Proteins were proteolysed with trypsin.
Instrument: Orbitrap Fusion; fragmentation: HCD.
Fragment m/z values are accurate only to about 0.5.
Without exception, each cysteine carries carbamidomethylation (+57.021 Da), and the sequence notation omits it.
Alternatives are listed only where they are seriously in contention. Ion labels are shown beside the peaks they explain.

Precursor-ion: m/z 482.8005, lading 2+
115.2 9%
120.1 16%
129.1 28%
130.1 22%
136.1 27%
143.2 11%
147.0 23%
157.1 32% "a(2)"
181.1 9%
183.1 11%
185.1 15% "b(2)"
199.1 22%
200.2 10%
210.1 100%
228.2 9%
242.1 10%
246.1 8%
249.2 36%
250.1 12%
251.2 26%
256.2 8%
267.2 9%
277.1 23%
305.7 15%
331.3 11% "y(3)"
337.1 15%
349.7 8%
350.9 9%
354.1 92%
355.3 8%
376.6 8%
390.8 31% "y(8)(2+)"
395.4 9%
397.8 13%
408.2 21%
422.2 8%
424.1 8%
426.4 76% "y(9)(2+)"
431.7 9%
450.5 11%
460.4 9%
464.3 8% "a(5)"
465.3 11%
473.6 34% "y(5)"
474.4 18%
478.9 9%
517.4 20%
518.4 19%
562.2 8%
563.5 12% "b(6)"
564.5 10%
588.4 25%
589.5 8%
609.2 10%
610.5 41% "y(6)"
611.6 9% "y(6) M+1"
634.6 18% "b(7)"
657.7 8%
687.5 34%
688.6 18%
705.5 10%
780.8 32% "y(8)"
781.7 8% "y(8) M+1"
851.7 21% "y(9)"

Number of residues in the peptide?
The peptide is 10 residues long.

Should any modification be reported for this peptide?
No, there is none to report.

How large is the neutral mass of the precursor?
M = (m/z − 1.00728) × 2 = 963.586 Da.

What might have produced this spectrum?
IAGIHAALAK, 0.99